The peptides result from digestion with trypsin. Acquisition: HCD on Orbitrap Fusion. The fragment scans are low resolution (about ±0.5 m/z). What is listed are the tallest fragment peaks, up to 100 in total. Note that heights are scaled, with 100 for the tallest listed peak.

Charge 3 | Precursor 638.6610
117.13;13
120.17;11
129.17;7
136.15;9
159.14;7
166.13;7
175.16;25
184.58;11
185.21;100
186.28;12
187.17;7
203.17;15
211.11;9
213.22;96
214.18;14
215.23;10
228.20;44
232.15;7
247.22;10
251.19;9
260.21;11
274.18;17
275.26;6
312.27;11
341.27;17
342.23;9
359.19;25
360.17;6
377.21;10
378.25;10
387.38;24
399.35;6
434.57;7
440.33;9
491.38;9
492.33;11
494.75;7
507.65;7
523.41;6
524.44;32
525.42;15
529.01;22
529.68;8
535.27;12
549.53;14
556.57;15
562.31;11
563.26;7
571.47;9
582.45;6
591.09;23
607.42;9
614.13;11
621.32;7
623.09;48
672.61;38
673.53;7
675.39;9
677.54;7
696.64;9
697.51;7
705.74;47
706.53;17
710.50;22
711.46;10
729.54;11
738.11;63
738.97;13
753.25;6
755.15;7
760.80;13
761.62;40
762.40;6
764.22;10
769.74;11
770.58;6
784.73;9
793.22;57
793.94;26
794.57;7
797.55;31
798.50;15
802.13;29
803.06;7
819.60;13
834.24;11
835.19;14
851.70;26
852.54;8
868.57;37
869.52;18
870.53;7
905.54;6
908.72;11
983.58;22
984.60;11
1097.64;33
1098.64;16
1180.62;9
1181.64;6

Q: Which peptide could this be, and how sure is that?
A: VLVQMVM[Oxidation]NDASWHLVR 98%

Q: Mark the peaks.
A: 175.16 -> y1, 274.18 -> y2, 387.38 -> y3, 524.44 -> y4, 710.50 -> y5, 797.55 -> y6, 399.35 -> y6++, 868.57 -> y7, 983.58 -> y8, 1097.64 -> y9, 549.53 -> y9++, 623.09 -> y10++, 672.61 -> y11++, 738.11 -> y12++, 802.13 -> y13++, 851.70 -> y14++, 213.22 -> b2, 312.27 -> b3, 440.33 -> b4, 571.47 -> b5, 185.21 -> a2, 492.33 -> y8++ or y12+++, 159.14 -> immonium W, 525.42 -> y4 iso1, 711.46 -> y5 iso1, 798.50 -> y6 iso1, 869.52 -> y7 iso1, 984.60 -> y8 iso1, 1098.64 -> y9 iso1

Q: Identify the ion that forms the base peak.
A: Peak at m/z 185.21, assigned a2: the first 2 residues (VL), charge 1+, minus CO.